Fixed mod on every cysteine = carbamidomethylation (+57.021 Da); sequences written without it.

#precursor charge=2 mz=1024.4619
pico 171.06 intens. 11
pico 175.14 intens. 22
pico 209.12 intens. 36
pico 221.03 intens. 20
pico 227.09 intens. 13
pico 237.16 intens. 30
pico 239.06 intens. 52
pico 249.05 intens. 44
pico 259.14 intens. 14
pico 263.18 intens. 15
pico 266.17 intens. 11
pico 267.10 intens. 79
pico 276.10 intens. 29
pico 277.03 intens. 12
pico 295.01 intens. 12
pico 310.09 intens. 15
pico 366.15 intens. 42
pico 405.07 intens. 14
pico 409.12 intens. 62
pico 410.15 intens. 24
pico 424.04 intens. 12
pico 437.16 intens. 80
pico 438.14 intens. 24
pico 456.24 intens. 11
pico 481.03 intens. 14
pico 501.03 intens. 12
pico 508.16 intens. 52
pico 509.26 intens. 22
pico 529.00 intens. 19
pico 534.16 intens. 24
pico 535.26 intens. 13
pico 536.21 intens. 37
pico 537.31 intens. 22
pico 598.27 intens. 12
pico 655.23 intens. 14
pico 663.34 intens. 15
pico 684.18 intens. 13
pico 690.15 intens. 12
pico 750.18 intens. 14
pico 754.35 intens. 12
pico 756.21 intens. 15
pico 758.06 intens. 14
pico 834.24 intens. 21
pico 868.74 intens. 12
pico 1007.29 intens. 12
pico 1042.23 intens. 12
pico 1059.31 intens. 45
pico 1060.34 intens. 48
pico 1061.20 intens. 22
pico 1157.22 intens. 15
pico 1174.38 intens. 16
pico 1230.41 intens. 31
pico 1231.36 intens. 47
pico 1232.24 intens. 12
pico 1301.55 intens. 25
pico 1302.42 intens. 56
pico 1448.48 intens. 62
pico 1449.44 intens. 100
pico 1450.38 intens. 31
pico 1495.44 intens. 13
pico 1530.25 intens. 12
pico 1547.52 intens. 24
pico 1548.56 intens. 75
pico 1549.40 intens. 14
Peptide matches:
- GIEHVFAGNPEM[+15.9949]SEEETR [0.90]
Mods: oxidation on M12
Molecular formula: C85H130N24O33S
Theoretical neutral mass: 2046.8953 Da
Precursor error: +6.8 ppm
Explained intensity: 25%
From protein: Peptidyl-prolyl cis-trans isomerase (VC_0354, Q9KV04)
Location: 85-102
Fragment annotation: 171.06 = b2 | 175.14 = y1 | 259.14 = y2-NH3 | 276.10 = y2 | 405.07 = y3 | 409.12 = a4 | 437.16 = b4 | 438.14 = b4 13C | 508.16 = a5 | 534.16 = y4 | 536.21 = b5 | 655.23 = a6 | 663.34 = y5 | 750.18 = y6 | 754.35 = b7 | 758.06 = b14^2

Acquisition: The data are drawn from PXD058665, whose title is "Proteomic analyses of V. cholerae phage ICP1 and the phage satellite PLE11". Species in the dataset: Vibrio cholerae O1 biovar El Tor str. N16961 and Vibrio phage ICP1_2006_E. Experimental condition: strain: ICP1_2006_Dha_E deltaCRISPR deltacas2-3; material: purified ICP1 virions; genotype: PLE-negative host; treatment: infection with ICP1_2006_Dha_E deltaCRISPR deltacas2-3 at MOI 2.5. The peptides come from proteins digested with trypsin. The spectra come from Orbitrap Fusion Lumos, and fragmentation was by HCD. Fragments were measured at unit resolution, so match them within 0.5 m/z.